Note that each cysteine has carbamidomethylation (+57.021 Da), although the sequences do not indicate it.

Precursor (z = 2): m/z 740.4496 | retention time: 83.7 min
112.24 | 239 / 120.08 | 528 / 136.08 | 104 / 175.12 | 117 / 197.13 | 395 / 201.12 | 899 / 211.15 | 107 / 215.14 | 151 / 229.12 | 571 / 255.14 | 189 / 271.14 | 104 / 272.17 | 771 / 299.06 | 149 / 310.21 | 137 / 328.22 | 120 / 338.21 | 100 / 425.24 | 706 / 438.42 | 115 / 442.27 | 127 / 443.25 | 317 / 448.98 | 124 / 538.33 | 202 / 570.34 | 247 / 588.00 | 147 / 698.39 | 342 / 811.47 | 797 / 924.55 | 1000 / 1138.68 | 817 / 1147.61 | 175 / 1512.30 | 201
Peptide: DIITLLIQGAGIPR
Certainty: confident, 99%
PTMs: none | Formula: C67H118N18O19 | Calculated monoisotopic mass: 1478.8821 Da | Precursor error: +1.7 ppm | Bonds covered: 10 of 13 | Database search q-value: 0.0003 | Measured neutral mass: 1478.885 Da | Order taken from the database: D1-I2, G9-A10, G11-I12
Ions assigned: 175.12 y1+, 272.17 y2+, 442.27 y4+, 570.34 y6+, 698.39 y7+, 811.47 y8+, 924.55 y9+, 1138.68 y11+, 229.12 b2+, 443.25 b4+, 255.14 y2-NH3+, 425.24 b4-H2O+, 538.33 b5-H2O+, 201.12 a2+, 197.13 internal-IT-H2O, 211.15 internal-IP, 215.14 internal-IT, 310.21 internal-IIT-H2O, 328.22 internal-IIT

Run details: Sample conditions: organism: Treponema pedis; material: cell pellet. Cleavage enzyme: trypsin. MS/MS acquired on Q Exactive.